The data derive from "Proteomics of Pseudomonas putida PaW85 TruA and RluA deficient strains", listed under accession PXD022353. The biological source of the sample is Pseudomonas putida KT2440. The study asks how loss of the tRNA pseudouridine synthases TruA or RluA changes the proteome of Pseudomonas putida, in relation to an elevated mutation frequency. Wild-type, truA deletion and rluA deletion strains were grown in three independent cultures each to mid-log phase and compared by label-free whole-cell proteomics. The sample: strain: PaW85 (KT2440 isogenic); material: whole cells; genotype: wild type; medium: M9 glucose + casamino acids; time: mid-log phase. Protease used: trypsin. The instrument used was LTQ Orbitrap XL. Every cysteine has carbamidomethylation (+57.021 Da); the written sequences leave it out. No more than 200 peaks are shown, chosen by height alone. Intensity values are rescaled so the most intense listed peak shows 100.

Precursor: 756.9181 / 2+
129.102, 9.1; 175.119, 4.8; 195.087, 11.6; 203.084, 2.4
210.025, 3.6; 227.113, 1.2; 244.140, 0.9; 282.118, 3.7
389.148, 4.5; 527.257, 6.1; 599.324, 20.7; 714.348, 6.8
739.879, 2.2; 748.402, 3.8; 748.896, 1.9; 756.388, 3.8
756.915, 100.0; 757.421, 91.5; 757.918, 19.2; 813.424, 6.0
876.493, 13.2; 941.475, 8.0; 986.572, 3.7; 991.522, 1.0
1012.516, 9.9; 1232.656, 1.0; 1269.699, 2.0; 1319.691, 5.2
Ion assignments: y1 = 175.119, y8 = 986.572, y11 = 1269.699, b2 = 244.140, b5 = 527.257, b2-NH3 = 227.113, p-NH3++ = 748.402, p++ = 756.915, p++ isotope = 757.421, p++ 2nd isotope = 757.918
Best hit: SRPADKWLGEVVR
ID confidence: strong, 90%
PTMs: none
Molecular formula: C67H109N21O19
Calculated monoisotopic mass: 1511.8209 Da
Error: +0.5 ppm
Explained intensity: 67%
Bonds covered: 3 of 12
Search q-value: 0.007
Protein: Transcriptional accessory protein (yhgF, Q88R88)
Neutral mass: 1511.822 Da
Residues the ladder does not order: S1-R2, P3-D5, K6-V12